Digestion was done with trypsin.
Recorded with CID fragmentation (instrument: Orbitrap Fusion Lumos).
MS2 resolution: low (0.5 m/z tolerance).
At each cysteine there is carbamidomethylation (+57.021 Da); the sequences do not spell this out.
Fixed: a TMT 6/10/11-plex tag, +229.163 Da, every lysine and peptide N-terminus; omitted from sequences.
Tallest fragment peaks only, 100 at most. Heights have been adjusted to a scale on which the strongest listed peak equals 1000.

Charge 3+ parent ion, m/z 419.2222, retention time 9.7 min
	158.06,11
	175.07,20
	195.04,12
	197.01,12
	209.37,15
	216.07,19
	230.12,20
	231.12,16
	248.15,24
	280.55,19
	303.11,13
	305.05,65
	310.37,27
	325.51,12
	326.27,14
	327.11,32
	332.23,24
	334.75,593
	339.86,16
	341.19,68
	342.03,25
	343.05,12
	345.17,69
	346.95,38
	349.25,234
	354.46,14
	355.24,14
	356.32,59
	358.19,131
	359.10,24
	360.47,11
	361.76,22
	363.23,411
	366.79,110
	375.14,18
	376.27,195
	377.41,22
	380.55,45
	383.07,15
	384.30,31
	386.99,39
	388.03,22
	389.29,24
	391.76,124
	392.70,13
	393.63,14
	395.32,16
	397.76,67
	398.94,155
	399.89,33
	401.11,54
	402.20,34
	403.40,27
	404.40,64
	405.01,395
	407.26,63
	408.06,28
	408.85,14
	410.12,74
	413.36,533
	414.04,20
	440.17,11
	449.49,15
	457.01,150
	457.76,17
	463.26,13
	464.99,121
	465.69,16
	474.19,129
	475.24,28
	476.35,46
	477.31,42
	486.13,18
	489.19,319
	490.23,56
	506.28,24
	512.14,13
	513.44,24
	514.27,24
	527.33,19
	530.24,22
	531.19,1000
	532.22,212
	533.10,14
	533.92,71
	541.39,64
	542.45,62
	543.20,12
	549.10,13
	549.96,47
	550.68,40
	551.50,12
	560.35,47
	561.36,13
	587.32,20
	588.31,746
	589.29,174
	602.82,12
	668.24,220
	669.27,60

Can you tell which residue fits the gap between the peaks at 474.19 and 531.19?
The gap is 57.00, which matches glycine (G), residue mass 57.02.

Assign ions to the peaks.
531.19 = y5; 588.31 = b3; 334.75 = y6 2+; 413.36 = prec-H2O 3+; 363.23 = b4 2+; 489.19 = b2; 668.24 = y6; 532.22 = y5 isotope; 589.29 = b3 isotope; 358.19 = b1; 474.19 = y4; 391.76 = b5 2+; 669.27 = y6 isotope; 490.23 = b2 isotope; 475.24 = y4 isotope; 359.10 = b1 isotope

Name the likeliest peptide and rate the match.
QMVHGGNQR 0.99

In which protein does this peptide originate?
Nesprin-1 (Syne1, Q6ZWR6), residues 8083 to 8091.

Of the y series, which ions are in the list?
y4, y5 and y6.

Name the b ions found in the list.
b1, b2, b3, b4 and b5.